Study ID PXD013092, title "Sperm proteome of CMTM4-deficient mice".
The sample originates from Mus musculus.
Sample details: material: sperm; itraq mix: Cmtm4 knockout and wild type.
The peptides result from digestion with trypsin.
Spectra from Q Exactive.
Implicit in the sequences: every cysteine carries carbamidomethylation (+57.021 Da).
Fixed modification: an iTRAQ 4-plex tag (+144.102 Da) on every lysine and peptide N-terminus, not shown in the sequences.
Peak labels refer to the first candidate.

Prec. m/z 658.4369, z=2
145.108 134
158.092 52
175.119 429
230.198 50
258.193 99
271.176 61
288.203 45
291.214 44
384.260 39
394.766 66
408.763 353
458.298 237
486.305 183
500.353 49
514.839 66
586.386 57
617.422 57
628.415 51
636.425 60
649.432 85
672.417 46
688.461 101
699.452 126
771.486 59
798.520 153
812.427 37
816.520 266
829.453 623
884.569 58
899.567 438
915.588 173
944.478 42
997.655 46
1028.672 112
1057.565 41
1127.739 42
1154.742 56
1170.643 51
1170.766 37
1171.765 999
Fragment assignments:
cleaved tag: 145.108
y1-NH3: 158.092
y1: 175.119
y2-NH3: 271.176
y2: 288.203
y3-NH3: 384.260
b5++: 408.763
b6++: 458.298
y4: 500.353
b7++: 514.839
b3: 617.422
y5: 628.415
precursor-H2O++: 649.432
b4: 688.461
y6: 699.452
y7: 798.520
b5: 816.520
y8: 899.567
b6: 915.588
b7: 1028.672
Top candidate: KTVAQVLIR
Confidence: 99%
Mods: only the fixed ones
Calculated mass: 1314.8591 Da
Precursor error: +0.1 ppm
Bonds covered: 8 of 8
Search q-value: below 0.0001
From protein: Aldo-keto reductase family 1 member B7 (Akr1b7, P21300)
Location: 243-251
Residues the ladder does not order: none